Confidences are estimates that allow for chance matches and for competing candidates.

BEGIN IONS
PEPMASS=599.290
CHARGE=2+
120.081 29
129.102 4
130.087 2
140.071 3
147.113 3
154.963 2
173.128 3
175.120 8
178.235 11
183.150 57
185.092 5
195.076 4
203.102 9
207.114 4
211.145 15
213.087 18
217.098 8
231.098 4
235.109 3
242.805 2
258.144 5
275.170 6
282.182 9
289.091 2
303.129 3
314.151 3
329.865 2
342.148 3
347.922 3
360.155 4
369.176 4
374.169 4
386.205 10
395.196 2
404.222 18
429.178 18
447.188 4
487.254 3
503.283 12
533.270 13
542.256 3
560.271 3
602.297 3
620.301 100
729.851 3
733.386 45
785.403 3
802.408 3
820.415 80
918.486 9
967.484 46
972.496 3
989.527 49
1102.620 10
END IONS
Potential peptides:
- ETFSLSEQTR (99%)
Elemental formula: C50H80N14O20 | Calculated mass: 1196.5673 Da | Intensity explained: 59% | Bonds covered: 7 of 9 | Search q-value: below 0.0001 | Taxon: Trichoplusia ni | Measured neutral mass: 1196.565 Da
Assigned peaks:
y1: 175.120
y3: 404.222
y4: 533.270
y5: 620.301
y6: 733.386
y7: 820.415
y8: 967.484
b2: 231.098
y5-H2O: 602.297
y7-H2O: 802.408
b2-H2O: 213.087
b3-H2O: 360.155
b4-H2O: 447.188
b5-H2O: 560.271
a2: 203.102
internal FS-CO: 207.114
internal FS-H2O: 217.098
internal FS: 235.109
Imm-F: 120.081

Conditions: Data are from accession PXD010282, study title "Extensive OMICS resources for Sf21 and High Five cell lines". Species in the dataset: Spodoptera frugiperda and Trichoplusia ni. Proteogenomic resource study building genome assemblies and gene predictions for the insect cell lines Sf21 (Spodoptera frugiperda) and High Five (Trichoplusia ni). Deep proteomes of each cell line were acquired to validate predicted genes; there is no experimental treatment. Sample details: strain: High Five; material: cells; extract: tryptic peptides, high pH reversed-phase prefractionated; method: MaxQuant Andromeda peak list, HCD FTMS. Digest: trypsin. The software merged each recognised isotope cluster into one peak at charge 1.